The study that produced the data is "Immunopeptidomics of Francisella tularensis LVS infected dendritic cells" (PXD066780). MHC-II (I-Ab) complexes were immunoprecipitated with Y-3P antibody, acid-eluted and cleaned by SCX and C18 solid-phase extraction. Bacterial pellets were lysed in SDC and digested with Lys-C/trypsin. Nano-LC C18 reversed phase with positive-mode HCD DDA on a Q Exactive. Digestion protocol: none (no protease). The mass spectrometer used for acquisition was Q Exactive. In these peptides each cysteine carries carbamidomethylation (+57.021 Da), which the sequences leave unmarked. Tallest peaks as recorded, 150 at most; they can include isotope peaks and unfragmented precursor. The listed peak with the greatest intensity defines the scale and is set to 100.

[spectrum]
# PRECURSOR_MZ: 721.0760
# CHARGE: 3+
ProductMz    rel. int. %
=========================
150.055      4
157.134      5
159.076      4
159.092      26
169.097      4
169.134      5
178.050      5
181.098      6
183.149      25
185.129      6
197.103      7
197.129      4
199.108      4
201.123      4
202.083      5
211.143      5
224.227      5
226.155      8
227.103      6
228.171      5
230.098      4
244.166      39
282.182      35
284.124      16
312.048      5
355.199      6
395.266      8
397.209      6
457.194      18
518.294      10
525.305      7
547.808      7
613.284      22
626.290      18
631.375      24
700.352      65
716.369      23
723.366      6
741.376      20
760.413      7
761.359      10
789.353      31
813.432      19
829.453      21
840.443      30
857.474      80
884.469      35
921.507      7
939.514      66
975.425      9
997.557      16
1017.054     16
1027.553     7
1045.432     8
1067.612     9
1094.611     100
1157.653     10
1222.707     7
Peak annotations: 244.166 (y2+ +PK), 700.352 (y6+), 813.432 (y7+ +L), 884.469 (y8+ +A), 997.557 (y9+ +I), 1094.611 (y10+ +P), 547.808 (y10++), 1222.707 (y11+ +K), 1017.054 (y19++), 226.155 (b2+ +KP), 525.305 (b5+ +ADI), 741.376 (b7+ +TD), 840.443 (b8+ +V), 939.514 (b9+ +V), 1067.612 (b10+ +K), 355.199 (y3-H2O+), 723.366 (b7-H2O+), 921.507 (b9-H2O+), 157.134 (IA-CO internal), 169.097 (PA internal), 181.098 (PT-H2O internal), 183.149 (PI-CO internal), 185.129 (IA internal), 199.108 (PT internal), 211.143 (PI internal), 227.103 (EP internal), 228.171 (VK internal), 282.182 (PIA internal), 284.124 (PAD internal), 395.266 (PIAL internal), 397.209 (PADI internal), 457.194 (PTEE internal), 613.284 (PADITD internal)
Top candidate: KPADITDVVKPIALPTEEPK
Chance of being right: 99%
Modifications: none
Molecular formula: C98H165N23O31
Monoisotopic mass: 2160.2042 Da
Neutral mass: 2160.206 Da